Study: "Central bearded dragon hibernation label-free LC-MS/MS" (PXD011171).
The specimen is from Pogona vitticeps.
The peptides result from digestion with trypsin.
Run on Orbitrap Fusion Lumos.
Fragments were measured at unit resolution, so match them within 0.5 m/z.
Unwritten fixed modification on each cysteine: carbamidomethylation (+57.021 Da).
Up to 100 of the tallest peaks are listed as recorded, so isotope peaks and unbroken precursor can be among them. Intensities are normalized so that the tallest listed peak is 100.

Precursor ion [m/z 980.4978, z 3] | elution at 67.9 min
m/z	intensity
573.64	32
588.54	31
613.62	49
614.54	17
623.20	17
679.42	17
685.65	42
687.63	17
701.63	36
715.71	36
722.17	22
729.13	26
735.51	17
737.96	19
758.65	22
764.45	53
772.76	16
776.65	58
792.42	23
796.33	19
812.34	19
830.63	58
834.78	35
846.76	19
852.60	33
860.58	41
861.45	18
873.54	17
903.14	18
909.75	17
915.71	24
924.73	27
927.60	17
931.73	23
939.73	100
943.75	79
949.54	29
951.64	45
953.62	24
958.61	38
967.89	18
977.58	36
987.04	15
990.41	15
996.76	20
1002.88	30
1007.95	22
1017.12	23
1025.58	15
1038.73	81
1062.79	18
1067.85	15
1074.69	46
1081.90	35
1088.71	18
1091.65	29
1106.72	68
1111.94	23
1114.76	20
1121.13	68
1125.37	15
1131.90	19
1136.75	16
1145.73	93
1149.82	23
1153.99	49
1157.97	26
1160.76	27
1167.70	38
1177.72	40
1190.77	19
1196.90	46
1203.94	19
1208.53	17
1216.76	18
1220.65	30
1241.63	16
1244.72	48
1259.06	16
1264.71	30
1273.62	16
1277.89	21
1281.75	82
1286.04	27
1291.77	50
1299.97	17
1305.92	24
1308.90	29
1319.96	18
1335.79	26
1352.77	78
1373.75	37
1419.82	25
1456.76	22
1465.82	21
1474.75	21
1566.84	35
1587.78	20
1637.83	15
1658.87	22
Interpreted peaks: 573.64 [b_10^2+], 613.62 [y_5], 614.54 [y_5 iso1], 623.20 [b_11^2+], 685.65 [b_6], 687.63 [b_12^2+], 737.96 [b_13^2+], 758.65 [y_6-18], 776.65 [y_6], 927.60 [b_8-18], 939.73 [y_7], 951.64 [b_17^2+], 1038.73 [y_8], 1074.69 [b_9], 1145.73 [b_10], 1149.82 [y_9-18], 1167.70 [y_9], 1244.72 [b_11], 1281.75 [y_10], 1335.79 [y_11-17], 1352.77 [y_11], 1373.75 [b_12], 1465.82 [y_12], 1474.75 [b_13], 1566.84 [y_13], 1587.78 [b_14], 1658.87 [b_15]
Call: RELQGTPYEAVETLANEVYYPELVR, 99%
Mods: none
Elemental formula: C132H203N33O43
Theoretical neutral mass: 2938.4713 Da
Error: +0.1 ppm
Explained intensity: 36%
Cleavages seen: 13 of 24
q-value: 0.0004
Source protein: ProSAAS (PCSK1N, A0A6J0VAV9)
Protein's organism: Pogona vitticeps
Stretches of unproven order: R1-T6, P7-E9, P21-R25